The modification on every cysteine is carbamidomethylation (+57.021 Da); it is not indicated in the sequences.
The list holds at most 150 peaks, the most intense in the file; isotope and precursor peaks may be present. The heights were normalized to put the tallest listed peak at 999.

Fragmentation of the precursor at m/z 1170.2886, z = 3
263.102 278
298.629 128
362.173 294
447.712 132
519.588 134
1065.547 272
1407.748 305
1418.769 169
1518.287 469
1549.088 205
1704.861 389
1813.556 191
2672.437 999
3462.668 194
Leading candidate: FDVLAQYALVDAVEFLTVQDVKPGTMVDRIR [low]
Fragment assignments: 263.102 b2 | 362.173 b3 | 2672.437 y24

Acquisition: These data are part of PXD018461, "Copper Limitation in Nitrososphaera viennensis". The biological source of the sample is Nitrososphaera viennensis EN76. The study examines how the soil ammonia-oxidizing archaeon Nitrososphaera viennensis responds to copper limitation induced by the chelator TETA. Transcriptomics compared copper-limited and copper-replete cultures. Proteomics covered only two copper-limited cultures harvested on day 13, with no control proteomes. The sample: strain: EN76; material: cells; treatment: copper limitation (TETA chelator); time: 13 days; extract: TRIzol protein extract. The peptides result from digestion with trypsin. Mass spectrometer used: Q Exactive Plus. Processing: isotope clusters collapsed and converted to charge 1; other peaks left as measured.